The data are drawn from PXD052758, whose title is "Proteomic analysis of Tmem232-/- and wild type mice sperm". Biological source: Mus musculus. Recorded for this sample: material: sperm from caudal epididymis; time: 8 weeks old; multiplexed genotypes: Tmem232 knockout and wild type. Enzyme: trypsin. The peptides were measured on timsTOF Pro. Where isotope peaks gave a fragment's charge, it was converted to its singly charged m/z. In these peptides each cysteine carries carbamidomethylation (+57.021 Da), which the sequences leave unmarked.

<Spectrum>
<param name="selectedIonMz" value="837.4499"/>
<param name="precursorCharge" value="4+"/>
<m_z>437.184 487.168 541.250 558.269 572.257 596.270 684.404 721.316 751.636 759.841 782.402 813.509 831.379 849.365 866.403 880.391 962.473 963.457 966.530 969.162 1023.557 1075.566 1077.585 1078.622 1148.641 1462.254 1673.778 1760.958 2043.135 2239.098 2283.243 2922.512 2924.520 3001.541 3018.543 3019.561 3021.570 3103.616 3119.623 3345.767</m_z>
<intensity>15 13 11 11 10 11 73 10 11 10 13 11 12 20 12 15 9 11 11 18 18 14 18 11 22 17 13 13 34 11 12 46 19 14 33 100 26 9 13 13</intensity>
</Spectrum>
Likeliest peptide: LLTPPEAYYQQPGKEEQILAAGHKPGLLER
Confidence: 60%
Observed mass: 3345.770 Da
Peaks accounted for: y6 at 684.404 | y16 at 1760.958 | y19 at 2043.135 | y26 at 2922.512 | y27 at 3019.561 | y20-NH3++ at 1077.585 | y27-H2O at 3001.541 | int. PPEAYY at 721.316